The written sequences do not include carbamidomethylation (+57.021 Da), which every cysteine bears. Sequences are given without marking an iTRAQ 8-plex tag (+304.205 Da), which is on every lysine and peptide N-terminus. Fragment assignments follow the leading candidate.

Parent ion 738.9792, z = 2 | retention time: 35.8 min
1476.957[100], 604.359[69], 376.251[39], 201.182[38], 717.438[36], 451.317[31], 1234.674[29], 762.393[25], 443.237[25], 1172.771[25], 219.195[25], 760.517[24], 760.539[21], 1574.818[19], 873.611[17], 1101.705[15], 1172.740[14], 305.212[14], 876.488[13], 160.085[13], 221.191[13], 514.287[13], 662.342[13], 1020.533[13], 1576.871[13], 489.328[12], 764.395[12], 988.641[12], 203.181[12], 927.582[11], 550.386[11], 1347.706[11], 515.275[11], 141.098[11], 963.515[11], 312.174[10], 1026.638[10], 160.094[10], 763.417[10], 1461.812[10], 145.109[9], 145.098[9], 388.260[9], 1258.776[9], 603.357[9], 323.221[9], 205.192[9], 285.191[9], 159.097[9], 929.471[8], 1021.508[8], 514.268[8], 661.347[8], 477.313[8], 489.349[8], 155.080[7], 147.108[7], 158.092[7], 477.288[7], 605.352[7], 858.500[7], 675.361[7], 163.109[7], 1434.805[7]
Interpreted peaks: 305.212 (tag ion) | 376.251 (b1) | 451.317 (y1) | 489.328 (b2) | 550.386 (y2) | 604.359 (b3) | 717.438 (b4) | 760.517 (y4) | 873.611 (y5) | 927.582 (b6) | 988.641 (y6) | 1026.638 (b7) | 1101.705 (y7) | 1476.957 (parent)
Best candidate: ALDIPLVK
Chance of being right: 99%
Modifications: only the fixed ones; Theoretical neutral mass: 1475.9537 Da; Precursor error: -6.6 ppm; Cleavages seen: 6 of 7; Protein: Pre-mRNA-processing-splicing factor 8 (Prpf8, Q99PV0); Position in protein: 421-428; Precursor neutral mass: 1475.944 Da; Residues the ladder does not order: P5-L6

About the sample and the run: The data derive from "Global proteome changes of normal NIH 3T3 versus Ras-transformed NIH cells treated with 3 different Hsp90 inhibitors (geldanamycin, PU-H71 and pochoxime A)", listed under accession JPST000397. Derived from Mus musculus. Digest: trypsin. The experiment used TripleTOF 5600 as its mass spectrometer.